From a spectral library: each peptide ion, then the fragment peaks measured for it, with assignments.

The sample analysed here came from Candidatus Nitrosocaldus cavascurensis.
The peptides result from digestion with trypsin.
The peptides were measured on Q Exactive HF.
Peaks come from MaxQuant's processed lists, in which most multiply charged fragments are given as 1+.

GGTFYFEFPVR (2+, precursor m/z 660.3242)
92.855 <11>
94.087 <9>
102.664 <9>
115.906 <10>
120.081 <77> <immonium F>
136.076 <17> <immonium Y>
151.234 <9>
158.964 <23>
162.645 <9>
163.401 <8>
170.142 <8>
173.833 <9>
175.119 <24> <y1>
198.087 <18> <b3-H2O>
212.282 <9>
216.097 <21> <b3>
232.904 <8>
233.212 <10>
275.477 <11>
283.144 <13>
299.171 <10>
303.854 <10>
317.160 <25>
345.156 <16> <b4-H2O>
371.241 <20> <y3>
374.134 <9>
518.308 <48> <y4>
576.062 <10>
599.305 <11>
602.750 <11>
647.351 <27> <y5>
756.122 <10>
794.415 <80> <y6>
957.480 <100> <y7>
1053.851 <12>
1126.418 <13>
1166.698 <10>
Confidence in the match: confident

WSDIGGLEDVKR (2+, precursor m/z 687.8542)
101.071 <1>
120.081 <1>
129.102 <2>
130.065 <11>
132.081 <4>
147.113 <1>
156.080 <2>
158.060 <2>
158.964 <1>
159.092 <42> <immonium W>
170.060 <5>
174.091 <1>
175.119 <12> <y1>
186.124 <2>
201.102 <2>
201.123 <6>
210.713 <1>
228.113 <3>
228.134 <1> <int IGG>
229.097 <1>
233.129 <1>
246.123 <5> <a2>
257.092 <9>
274.118 <10> <b2>
303.213 <3> <y2>
316.150 <1> <int SDI>
343.160 <1> <int DIGG>
344.124 <1>
354.108 <7>
371.134 <7> <b3-H2O>
372.118 <15>
389.145 <31> <b3>
402.282 <9> <y3>
408.732 <1> <y7++>
457.206 <3>
474.234 <10>
517.309 <6> <y4>
599.249 <2>
624.807 <1>
646.352 <10> <y5>
670.835 <1>
671.313 <2>
678.848 <1> <precursor-H2O++>
759.435 <6> <y6>
816.457 <20> <y7>
855.468 <1> <y8-H2O>
856.451 <2> <y8-NH3>
873.478 <100> <y8>
885.480 <3>
986.562 <30> <y9>
1101.589 <35> <y10>
1105.474 <2>
1123.485 <2>
1161.637 <1>
1188.621 <35> <y11>
1200.620 <2>
1226.605 <1>
1244.589 <3>
1329.679 <4>
1357.674 <18>
1373.587 <2>
1374.701 <28> <precursor>
Confidence in the match: confident

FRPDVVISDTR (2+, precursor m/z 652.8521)
110.071 <5>
112.087 <1> <immonium R-NH3>
120.081 <2> <immonium F>
129.102 <14>
136.076 <1>
147.113 <2>
149.045 <1>
158.092 <1> <y1-NH3>
158.964 <3>
167.055 <3>
175.119 <4> <y1>
181.109 <1>
209.103 <2>
210.917 <2>
225.043 <2>
230.150 <1>
239.095 <4>
244.165 <1>
251.150 <1>
276.166 <44> <y2>
285.009 <2>
287.150 <9> <b2-NH3>
299.060 <3>
304.176 <5> <b2>
320.172 <2>
338.182 <4>
341.018 <1>
355.069 <7>
357.067 <3>
359.027 <18>
361.025 <10>
403.850 <2>
409.221 <2>
420.994 <1>
429.089 <3>
431.086 <4>
476.000 <1>
485.283 <4>
501.269 <1> <y9++>
516.255 <6> <b4>
584.352 <2>
637.308 <1>
690.378 <1> <y6>
714.393 <2> <b6>
731.421 <1>
732.421 <3>
789.444 <5> <y7>
792.464 <1>
827.479 <1> <b7>
872.500 <2>
894.482 <3>
895.484 <8>
957.553 <2>
965.515 <2>
966.523 <8>
988.579 <8>
1001.524 <11> <y9>
1029.535 <35> <b9>
1103.583 <4>
1147.522 <2>
1241.551 <7>
1243.584 <3>
1259.594 <6>
1285.614 <2>
1304.698 <100> <precursor>
Confidence in the match: confident